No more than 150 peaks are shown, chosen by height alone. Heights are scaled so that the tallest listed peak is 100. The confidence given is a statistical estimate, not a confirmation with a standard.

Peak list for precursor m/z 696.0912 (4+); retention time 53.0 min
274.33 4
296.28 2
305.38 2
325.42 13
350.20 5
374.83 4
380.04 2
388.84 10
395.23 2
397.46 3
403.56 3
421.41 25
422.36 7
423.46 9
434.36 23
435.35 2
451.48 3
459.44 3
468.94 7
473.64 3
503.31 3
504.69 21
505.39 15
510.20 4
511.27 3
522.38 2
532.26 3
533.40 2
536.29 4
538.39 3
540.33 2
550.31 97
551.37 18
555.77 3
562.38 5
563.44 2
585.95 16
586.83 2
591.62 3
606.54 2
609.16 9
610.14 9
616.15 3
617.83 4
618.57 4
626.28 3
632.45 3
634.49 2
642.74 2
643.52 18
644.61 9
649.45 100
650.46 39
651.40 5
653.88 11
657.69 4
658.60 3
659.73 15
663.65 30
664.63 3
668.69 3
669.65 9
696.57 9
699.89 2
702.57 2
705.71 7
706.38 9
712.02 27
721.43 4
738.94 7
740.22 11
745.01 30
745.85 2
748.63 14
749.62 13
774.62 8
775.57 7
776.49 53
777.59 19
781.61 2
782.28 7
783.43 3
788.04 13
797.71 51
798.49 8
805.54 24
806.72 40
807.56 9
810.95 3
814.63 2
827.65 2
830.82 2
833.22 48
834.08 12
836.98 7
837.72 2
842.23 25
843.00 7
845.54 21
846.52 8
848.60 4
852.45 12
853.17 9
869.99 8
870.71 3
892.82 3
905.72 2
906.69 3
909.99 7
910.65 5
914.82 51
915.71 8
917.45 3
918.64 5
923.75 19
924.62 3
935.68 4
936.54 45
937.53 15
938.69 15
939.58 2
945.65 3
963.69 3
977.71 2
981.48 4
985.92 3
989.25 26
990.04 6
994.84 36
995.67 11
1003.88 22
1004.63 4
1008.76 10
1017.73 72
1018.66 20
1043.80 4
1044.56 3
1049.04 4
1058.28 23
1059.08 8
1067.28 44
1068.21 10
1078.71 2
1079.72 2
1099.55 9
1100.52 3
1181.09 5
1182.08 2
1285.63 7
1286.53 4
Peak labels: 274.33 y2+, 325.42 y5++, 421.41 y3+, 422.36 y3+ iso1, 434.36 b1+, 435.35 b1+ iso1, 505.39 b2+, 550.31 y4+, 551.37 y4+ iso1, 562.38 b3+, 563.44 b3+ iso1, 649.45 y5+, 650.46 y5+ iso1, 669.65 y17+++, 774.62 b11++, 776.49 b5+, 777.59 b5+ iso1, 805.54 y7+, 806.72 y14++, 842.23 y15++, 852.45 b12++, 909.99 b13++, 923.75 y16++, 936.54 b6+, 937.53 b6+ iso1, 938.69 b14++, 963.69 y9+, 989.25 b15++, 1003.88 y17++, 1008.76 b16-H2O++, 1017.73 b16++, 1058.28 b17-H2O++, 1067.28 b17++, 1078.71 y10+, 1099.55 b7+, 1100.52 b7+ iso1, 1285.63 b9+, 1286.53 b9+ iso1
Hits: {"[iTRAQ8plex]-EAGDVC[Carbamidomethyl]YADVYRDGTGVVEFVR": "99%"}
Mods: an iTRAQ 8-plex tag on the N-terminus and carbamidomethylation on C6 | Formula: C114[13C]7H185N32[15N]O40S | Mass error: -0.9 ppm | Matched intensity: 50% | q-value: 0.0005 | Order not fixed by the main ion series: D4-V5, V10-Y11, V21-R22

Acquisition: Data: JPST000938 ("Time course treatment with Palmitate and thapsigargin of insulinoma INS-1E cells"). This sample is of Rattus rattus origin. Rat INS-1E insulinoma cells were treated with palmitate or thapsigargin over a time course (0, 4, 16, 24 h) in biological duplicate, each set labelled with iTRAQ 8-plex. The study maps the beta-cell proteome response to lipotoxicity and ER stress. Recorded for this sample: material: INS-1E insulinoma cells; strain: INS-1E. The digesting enzyme was trypsin. Spectra from LTQ Orbitrap Velos, fragmentation method CID. Fragment masses are of low resolution, good to about 0.5 m/z.